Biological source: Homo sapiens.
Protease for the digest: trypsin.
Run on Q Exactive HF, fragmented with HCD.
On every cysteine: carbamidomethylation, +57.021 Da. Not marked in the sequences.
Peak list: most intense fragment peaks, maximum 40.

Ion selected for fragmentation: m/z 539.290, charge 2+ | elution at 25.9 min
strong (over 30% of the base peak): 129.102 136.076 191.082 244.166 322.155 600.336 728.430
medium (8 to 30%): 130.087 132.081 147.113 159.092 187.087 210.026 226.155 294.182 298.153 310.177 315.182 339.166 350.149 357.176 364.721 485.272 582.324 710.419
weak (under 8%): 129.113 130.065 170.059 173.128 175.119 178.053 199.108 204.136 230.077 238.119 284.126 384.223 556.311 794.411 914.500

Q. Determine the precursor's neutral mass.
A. (m/z − 1.00728) × 2 = 1076.565 Da.

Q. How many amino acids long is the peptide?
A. Its length is 9 residues.

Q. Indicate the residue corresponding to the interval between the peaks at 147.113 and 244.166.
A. It works out to 97.053, which fits proline (P) (residue mass 97.053).

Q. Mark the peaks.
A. 147.113 y1 +K; 244.166 y2 +P; 600.336 y6; 728.430 y7 +K; 364.721 y7²⁺; 350.149 b2 +YW; 129.102 y1-H2O; 130.087 y1-NH3; 226.155 y2-H2O; 384.223 y4-H2O; 485.272 y5-H2O; 582.324 y6-H2O; 710.419 y7-H2O; 322.155 a2; 199.108 internal-PT; 315.182 internal-WK; 357.176 internal-PTGT; 136.076 imm(Y); 159.092 imm(W)

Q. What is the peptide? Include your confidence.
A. {"YWKPTGTPK": "99%"}

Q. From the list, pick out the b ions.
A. b2.

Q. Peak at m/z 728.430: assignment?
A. The peak at m/z 728.430 is the ion y7, which here means the last 7 residues (KPTGTPK), charge 1+.

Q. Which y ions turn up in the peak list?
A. y1, y2, y6 and y7.

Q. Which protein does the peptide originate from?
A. Monoglyceride lipase (MGLL, Q99685), residues 34 to 42.